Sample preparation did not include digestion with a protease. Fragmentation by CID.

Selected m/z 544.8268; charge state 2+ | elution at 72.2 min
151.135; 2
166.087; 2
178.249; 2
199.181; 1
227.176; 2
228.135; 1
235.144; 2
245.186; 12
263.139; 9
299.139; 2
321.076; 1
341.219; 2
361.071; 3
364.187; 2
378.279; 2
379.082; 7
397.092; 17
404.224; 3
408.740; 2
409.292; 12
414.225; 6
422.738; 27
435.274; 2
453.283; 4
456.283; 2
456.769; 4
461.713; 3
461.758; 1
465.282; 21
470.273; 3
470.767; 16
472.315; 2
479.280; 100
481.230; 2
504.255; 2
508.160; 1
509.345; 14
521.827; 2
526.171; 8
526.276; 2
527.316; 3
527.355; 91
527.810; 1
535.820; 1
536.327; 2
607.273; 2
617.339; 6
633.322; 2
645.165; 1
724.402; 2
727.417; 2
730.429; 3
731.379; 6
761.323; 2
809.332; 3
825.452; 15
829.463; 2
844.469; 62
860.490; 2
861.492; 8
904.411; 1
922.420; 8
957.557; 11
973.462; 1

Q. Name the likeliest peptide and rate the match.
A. FRAEINILL
Match probability: 0.99

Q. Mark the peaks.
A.
245.186 y2
472.315 y4
504.255 b4
617.339 b5
731.379 b6
844.469 b7
422.738 b7^2+
957.557 b8
479.280 b8^2+
227.176 y2-H2O
414.225 b7-NH3^2+
470.273 b8-H2O^2+
470.767 b8-NH3^2+
535.820 prec-H2O^2+
228.135 IN internal
341.219 INI internal
536.327 prec-H2O^2+ isotope